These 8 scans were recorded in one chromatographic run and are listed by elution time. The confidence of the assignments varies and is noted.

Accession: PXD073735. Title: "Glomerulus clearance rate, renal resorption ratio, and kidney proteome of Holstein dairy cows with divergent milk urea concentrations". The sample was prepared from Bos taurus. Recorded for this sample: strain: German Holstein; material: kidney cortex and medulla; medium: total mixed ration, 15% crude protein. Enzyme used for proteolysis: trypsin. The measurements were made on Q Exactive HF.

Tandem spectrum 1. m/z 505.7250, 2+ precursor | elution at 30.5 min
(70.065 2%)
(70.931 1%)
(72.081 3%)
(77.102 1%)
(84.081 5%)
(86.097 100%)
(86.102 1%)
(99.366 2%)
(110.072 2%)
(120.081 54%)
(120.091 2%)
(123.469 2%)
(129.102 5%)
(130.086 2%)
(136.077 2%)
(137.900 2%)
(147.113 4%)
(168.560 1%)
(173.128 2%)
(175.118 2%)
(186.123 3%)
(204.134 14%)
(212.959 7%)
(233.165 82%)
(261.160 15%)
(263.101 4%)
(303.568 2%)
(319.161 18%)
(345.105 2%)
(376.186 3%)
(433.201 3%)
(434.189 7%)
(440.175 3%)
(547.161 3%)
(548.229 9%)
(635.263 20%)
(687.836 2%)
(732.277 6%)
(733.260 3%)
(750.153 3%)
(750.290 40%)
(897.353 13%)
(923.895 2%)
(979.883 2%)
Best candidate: LFDSNN(+0.98)DGK (fairly high, 90%); or LFDSN(+0.98)NDGK (very low, 10%)
Measured neutral mass: 1009.435 Da
Assignments, taking the likeliest candidate: 84.08 -> immonium K-NH3 | 86.10 -> immonium L/I | 120.08 -> immonium F | 129.10 -> y1-H2O | 130.09 -> y1-NH3 | 147.11 -> y1 | 186.12 -> y2-H2O | 204.13 -> y2 | 233.17 -> a2 | 261.16 -> b2 | 263.10 -> int(FD) | 319.16 -> y3 | 345.11 -> int(NN(+0.98)D) | 376.19 -> b3 | 434.19 -> y4 | 440.18 -> y8-H2O^2+ | 548.23 -> y5 | 635.26 -> y6 | 732.28 -> y7-H2O | 733.26 -> y7-NH3 | 750.29 -> y7 | 897.35 -> y8

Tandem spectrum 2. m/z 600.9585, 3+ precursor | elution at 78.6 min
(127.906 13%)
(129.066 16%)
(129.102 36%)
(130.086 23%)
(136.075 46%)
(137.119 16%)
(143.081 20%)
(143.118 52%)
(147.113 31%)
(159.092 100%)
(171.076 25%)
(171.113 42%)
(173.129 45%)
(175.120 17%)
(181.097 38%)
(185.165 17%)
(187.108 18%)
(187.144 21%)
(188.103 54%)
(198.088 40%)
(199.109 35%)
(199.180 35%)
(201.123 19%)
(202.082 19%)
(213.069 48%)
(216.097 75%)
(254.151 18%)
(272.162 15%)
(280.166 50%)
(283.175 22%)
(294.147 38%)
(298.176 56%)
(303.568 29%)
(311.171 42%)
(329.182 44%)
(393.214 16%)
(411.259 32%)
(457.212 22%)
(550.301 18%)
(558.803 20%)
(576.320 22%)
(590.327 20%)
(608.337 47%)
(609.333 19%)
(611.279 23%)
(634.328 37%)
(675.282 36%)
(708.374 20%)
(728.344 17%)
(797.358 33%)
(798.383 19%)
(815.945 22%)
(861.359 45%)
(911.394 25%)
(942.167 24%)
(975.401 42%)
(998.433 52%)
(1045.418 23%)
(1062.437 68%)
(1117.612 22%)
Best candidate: NTLPTVISNWW(+31.99)YM(+15.99)K (fairly high, 90%)
Measured neutral mass: 1799.854 Da
Assignments: 129.10 -> y1-H2O | 130.09 -> y1-NH3 | 136.08 -> immonium Y | 147.11 -> y1 | 159.09 -> immonium W | 171.11 -> int(PT-CO) | 173.13 -> int(TV-CO) | 181.10 -> int(PT-H2O) | 188.10 -> a2 | 198.09 -> b2-H2O | 199.11 -> int(PT) | 201.12 -> int(TV) | 202.08 -> int(SN) | 216.10 -> b2 | 280.17 -> int(PTV-H2O) | 294.15 -> y2 | 298.18 -> int(PTV) | 311.17 -> b3-H2O | 329.18 -> b3 | 393.21 -> y3-CH4SO | 411.26 -> int(LPTV) | 457.21 -> y3 | 608.34 -> b6-H2O | 609.33 -> b6-NH3 | 611.28 -> y4-CH4SO | 675.28 -> y4 | 728.34 -> y11-NH3^2+ | 797.36 -> y5-CH4SO | 861.36 -> y5 | 975.40 -> y6 | 998.43 -> y7-CH4SO | 1045.42 -> y7-NH3 | 1062.44 -> y7

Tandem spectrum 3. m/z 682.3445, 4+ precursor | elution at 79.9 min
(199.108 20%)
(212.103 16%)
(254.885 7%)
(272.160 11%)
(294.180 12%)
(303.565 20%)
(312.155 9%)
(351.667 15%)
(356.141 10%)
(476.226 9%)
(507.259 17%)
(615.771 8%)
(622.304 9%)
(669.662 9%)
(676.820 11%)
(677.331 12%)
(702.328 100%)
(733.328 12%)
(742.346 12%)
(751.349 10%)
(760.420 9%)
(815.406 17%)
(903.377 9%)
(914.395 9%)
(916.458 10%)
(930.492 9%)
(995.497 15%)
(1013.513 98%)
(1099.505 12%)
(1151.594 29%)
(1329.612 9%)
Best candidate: VATPVDWKN(+0.98)GDSVMVLPTIPEEEAK (fairly high, 90%)
Measured neutral mass: 2725.349 Da
Assignments: 199.11 -> int(TP) | 272.16 -> b3 | 312.16 -> int(PVD) | 351.67 -> y6^2+ | 356.14 -> int(PEE) | 476.23 -> y4 | 507.26 -> y9^2+ | 676.82 -> b13-H2O^2+ | 702.33 -> y6 | 742.35 -> b14-H2O^2+ | 751.35 -> b14^2+ | 815.41 -> y7 | 916.46 -> y8 | 1013.51 -> y9

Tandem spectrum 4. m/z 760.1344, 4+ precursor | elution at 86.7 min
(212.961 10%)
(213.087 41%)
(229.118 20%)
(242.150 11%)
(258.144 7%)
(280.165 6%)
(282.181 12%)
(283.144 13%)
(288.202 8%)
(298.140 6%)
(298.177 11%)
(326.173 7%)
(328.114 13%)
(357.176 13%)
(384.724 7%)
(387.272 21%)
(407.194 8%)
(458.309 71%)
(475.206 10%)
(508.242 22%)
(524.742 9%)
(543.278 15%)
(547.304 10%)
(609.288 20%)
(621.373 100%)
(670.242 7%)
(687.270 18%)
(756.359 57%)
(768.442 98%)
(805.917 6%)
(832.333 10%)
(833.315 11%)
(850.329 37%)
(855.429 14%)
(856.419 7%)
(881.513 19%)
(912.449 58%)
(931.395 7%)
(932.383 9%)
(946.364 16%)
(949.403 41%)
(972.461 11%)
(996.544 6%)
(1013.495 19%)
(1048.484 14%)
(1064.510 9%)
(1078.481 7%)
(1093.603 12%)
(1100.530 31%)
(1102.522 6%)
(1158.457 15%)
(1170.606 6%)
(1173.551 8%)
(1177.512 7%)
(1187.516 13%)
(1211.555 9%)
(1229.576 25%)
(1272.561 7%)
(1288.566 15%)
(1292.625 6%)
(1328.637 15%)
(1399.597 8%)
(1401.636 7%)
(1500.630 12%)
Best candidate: VSIQDITGALGQMHDYVDPDIFYAVIR via the M+1 peak (fairly high, 90%)
Measured neutral mass: 3036.508 Da (M+1 peak)
Assignments: 242.15 -> int(GAL) | 282.18 -> b3-H2O | 288.20 -> y2 | 326.17 -> int(PDI) | 328.11 -> int(DPD) | 357.18 -> int(IQD) | 384.72 -> y6^2+ | 387.27 -> y3 | 458.31 -> y4 | 543.28 -> b5 | 547.30 -> y9^2+ | 621.37 -> y5 | 768.44 -> y6 | 856.42 -> b16-H2O^2+ | 881.51 -> y7 | 972.46 -> b18^2+ | 996.54 -> y8 | 1093.60 -> y9

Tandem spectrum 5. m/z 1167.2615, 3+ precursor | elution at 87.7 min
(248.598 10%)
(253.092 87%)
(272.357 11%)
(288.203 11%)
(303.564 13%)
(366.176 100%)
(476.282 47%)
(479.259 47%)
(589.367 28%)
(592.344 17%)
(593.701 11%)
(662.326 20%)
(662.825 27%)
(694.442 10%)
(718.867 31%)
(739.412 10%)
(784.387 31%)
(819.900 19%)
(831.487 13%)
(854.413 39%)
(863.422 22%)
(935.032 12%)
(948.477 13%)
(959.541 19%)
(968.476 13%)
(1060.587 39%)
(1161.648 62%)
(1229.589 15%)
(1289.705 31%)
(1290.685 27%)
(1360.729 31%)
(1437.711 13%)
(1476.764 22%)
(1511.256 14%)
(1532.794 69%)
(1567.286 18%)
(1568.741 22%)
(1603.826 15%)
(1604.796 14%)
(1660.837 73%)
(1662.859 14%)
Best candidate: DHILLFNDAHFLMASLGAGDAQTTQELLSTLR via the M+1 peak (high, 99%)
Measured neutral mass: 3498.763 Da (M+1 peak)
Assignments: 253.09 -> b2 | 288.20 -> y2 | 366.18 -> b3 | 476.28 -> y4 | 479.26 -> b4 | 589.37 -> y5 | 592.34 -> b5 | 662.33 -> b11^2+ | 662.83 -> b11^2+ 13C | 718.87 -> b12^2+ | 739.41 -> b6 | 784.39 -> b13^2+ | 819.90 -> b14^2+ | 831.49 -> y7 | 854.41 -> b15-H2O^2+ | 863.42 -> b15^2+ | 948.48 -> b17^2+ | 959.54 -> y8 | 968.48 -> b8 | 1060.59 -> y9 | 1161.65 -> y10 | 1289.71 -> y11 | 1360.73 -> y12 | 1532.79 -> y14 | 1567.29 -> y29^2+ | 1603.83 -> y15 | 1660.84 -> y16

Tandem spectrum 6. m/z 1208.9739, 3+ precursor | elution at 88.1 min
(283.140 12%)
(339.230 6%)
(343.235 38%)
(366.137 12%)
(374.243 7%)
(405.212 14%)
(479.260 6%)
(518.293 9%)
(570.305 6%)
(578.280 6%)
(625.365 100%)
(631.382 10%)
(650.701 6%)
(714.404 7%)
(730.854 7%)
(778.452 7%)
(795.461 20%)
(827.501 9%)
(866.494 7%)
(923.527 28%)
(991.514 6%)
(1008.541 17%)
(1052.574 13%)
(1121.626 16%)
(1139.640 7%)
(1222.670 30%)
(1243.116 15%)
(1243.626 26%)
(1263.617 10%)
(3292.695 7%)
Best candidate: LYQLLFFTLPGTPVFSYGDEIGLEGAGLPGQPVK via the M+1 peak (fairly high, 90%)
Measured neutral mass: 3623.900 Da (M+1 peak)
Assignments: 283.14 -> int(PGQ) | 343.24 -> y3 | 374.24 -> int(LLF) | 405.21 -> b3 | 479.26 -> int(PGQPV) | 518.29 -> b4 | 625.37 -> y6 | 631.38 -> b5 | 778.45 -> b6 | 795.46 -> y8 | 866.49 -> y9 | 923.53 -> y10 | 1008.54 -> b8-H2O | 1052.57 -> y11 | 1121.63 -> b9-H2O | 1139.64 -> b9 | 1222.67 -> y13 | 1243.12 -> y25^2+ | 1243.63 -> y25^2+ 13C

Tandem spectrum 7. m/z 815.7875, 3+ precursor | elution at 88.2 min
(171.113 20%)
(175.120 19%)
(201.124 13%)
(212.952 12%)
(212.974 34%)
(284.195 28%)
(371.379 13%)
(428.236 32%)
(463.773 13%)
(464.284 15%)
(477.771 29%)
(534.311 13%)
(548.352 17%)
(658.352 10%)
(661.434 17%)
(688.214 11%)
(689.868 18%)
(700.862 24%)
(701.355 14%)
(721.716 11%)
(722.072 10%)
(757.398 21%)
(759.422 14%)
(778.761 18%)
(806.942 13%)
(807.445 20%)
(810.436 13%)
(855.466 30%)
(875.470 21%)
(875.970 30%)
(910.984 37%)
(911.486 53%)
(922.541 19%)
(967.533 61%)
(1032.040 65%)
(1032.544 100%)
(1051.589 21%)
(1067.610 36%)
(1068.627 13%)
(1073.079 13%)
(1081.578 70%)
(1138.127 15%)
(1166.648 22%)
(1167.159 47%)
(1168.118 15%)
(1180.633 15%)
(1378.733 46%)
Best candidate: unidentified
Measured neutral mass: 2444.341 Da

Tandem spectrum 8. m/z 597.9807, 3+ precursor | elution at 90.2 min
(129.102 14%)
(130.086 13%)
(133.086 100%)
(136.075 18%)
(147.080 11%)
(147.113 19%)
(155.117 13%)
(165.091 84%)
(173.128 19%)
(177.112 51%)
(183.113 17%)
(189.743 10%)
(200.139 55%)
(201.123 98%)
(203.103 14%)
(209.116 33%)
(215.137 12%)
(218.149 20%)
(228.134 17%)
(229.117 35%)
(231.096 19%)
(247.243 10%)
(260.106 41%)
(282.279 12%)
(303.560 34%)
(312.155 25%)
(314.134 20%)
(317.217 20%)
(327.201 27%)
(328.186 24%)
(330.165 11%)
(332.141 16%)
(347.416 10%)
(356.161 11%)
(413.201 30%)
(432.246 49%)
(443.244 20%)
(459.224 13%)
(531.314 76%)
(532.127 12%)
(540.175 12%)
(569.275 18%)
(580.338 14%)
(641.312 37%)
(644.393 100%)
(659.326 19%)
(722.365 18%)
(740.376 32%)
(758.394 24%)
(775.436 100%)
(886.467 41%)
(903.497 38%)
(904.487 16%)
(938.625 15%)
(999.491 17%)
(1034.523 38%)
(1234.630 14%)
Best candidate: N(+0.98)LVTETVMQMLVDVAK (fairly high, 95%)
Measured neutral mass: 1790.920 Da
Assignments: 129.10 -> y1-H2O | 130.09 -> y1-NH3 | 147.11 -> y1 | 200.14 -> y2-H2O | 201.12 -> a2 | 203.10 -> int(TE-CO) | 218.15 -> y2 | 229.12 -> b2 | 231.10 -> int(TE) | 260.11 -> int(MQ) | 312.16 -> int(VTE-H2O) | 317.22 -> y3 | 328.19 -> b3 | 330.17 -> int(VTE) | 432.25 -> y4 | 443.24 -> y8-H2O^2+ | 459.22 -> int(MLVD) | 531.31 -> y5 | 641.31 -> b6-H2O | 644.39 -> y6 | 659.33 -> b6 | 740.38 -> b7-H2O | 758.39 -> b7 | 775.44 -> y7 | 886.47 -> y8-NH3 | 903.50 -> y8 | 999.49 -> b9-H2O | 1034.52 -> y9